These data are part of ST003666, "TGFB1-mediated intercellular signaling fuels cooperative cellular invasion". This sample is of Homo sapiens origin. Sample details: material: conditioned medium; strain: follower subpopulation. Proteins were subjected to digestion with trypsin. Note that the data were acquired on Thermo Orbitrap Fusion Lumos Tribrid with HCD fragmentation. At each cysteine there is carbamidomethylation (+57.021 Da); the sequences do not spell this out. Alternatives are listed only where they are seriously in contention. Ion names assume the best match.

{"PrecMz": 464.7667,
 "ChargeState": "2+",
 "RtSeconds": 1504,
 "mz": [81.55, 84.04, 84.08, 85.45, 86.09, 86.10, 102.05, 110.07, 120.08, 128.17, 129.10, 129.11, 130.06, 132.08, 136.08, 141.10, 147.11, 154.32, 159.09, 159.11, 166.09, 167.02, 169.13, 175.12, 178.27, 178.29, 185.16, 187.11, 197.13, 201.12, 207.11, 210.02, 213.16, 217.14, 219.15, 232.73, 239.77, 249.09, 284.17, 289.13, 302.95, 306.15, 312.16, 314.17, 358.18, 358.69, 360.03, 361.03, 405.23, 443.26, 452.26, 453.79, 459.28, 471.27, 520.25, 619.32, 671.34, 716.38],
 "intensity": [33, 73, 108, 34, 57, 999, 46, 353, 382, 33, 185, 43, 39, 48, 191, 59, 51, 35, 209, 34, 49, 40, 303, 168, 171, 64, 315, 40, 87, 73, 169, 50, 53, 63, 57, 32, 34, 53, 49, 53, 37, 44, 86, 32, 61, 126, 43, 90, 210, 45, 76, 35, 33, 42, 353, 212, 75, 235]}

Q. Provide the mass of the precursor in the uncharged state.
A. 927.519 Da. Working: subtract the proton mass 1.00728 from the m/z, then multiply by 2.

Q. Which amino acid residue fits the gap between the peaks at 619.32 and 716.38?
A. The two peaks differ by 97.06; this matches proline (P), residue mass 97.05.

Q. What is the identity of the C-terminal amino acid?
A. It is arginine (R).

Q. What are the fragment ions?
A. 175.12 -> y1 +R, 405.23 -> y3 +VM, 520.25 -> y4 +D, 619.32 -> y5 +V, 716.38 -> y6 +P, 358.69 -> y6++, 213.16 -> b2 +VI, 289.13 -> y2-NH3, 185.16 -> a2, 169.13 -> internal PV-CO, 197.13 -> internal PV, 312.16 -> internal PVD, 314.17 -> internal VDV, 86.10 -> imm L/I, 129.11 -> imm R

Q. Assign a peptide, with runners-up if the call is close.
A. VIPVDVMR
Estimated probability: 0.99

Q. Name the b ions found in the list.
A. b2.